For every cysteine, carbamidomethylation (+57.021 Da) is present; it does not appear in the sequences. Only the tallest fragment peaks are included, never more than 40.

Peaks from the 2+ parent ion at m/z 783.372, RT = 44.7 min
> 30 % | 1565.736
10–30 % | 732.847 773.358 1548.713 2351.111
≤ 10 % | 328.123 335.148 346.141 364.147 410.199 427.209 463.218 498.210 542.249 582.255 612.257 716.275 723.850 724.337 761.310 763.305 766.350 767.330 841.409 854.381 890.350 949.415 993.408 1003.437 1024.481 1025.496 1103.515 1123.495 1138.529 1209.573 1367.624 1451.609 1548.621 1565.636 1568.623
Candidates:
1. TPSAANGLELNYCR (secure, 99%)
Elemental formula: C65H104N20O23S | Intensity explained: 64% | Bond coverage: 10 of 13 | Stretches of unproven order: S3-A4, G7-L8, C13-R14
Ions assigned: y2 (335.15) | b5-H2O (410.20) | y3 (498.21) | b6 (542.25) | b7-NH3 (582.26) | y4 (612.26) | y13-H2O(2+) (723.85) | y13-NH3(2+) (724.34) | y13(2+) (732.85) | b9 (841.41) | y6 (854.38) | y8 (1024.48) | y9 (1138.53) | y10 (1209.57) | y12 (1367.62) | parent (1565.74)

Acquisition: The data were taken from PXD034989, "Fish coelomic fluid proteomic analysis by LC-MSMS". Protein digestion was performed with trypsin. Spectrometer: timsTOF Pro.